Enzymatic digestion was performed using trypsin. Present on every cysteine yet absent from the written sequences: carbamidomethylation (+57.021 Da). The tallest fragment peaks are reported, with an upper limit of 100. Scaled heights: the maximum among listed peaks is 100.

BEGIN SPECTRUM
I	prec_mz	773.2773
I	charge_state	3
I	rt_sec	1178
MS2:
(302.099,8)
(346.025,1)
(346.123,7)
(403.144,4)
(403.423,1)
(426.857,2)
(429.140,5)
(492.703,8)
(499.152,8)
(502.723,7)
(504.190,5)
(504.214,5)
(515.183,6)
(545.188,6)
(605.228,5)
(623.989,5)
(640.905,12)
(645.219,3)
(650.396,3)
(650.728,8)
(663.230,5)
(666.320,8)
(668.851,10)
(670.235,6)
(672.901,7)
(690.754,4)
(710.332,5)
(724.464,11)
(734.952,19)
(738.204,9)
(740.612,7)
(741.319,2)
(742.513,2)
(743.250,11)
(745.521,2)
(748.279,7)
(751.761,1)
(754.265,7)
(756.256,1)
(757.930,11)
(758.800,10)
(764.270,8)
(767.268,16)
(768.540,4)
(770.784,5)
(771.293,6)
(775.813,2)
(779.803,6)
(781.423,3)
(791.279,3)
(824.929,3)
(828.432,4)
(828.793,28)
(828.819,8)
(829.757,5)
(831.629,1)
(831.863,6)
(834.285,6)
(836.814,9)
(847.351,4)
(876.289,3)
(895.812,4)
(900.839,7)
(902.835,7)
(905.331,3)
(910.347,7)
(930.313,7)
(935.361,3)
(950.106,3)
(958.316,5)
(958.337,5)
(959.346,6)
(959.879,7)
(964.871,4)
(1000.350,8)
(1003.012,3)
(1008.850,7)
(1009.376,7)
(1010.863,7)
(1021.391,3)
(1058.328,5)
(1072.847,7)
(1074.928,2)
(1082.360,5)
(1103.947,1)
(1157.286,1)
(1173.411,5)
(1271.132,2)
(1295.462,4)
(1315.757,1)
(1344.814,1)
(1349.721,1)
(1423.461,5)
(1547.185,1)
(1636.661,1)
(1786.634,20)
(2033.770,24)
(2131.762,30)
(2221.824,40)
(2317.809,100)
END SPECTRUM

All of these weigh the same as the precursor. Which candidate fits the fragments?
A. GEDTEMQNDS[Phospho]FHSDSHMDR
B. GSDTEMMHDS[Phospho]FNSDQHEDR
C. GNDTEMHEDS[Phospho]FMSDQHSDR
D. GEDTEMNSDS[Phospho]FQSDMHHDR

Option A. Compare the matched b and y ions: 12 for A, 0 for B, 2 for C and 8 for D.

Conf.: 98%
Annotation: 2317.809 is parent+; 2131.762 is y17+; 2033.770 is y17-H3PO4+; 1786.634 is y14+; 767.268 is parent-H2O+++; 764.270 is y12++; 492.703 is y8++; 302.099 is b3+; 1000.350 is y16-NH3++; 754.265 is y18+++; 959.879 is y16-H3PO4++; 346.123 is internal EDT; 740.612 is parent-H3PO4+++; 1008.850 is y16++; 663.230 is b6+; 958.337 is y15++; 403.144 is b4+; 847.351 is y7+; 645.219 is b6-H2O+; 905.331 is b8+; 791.279 is b7+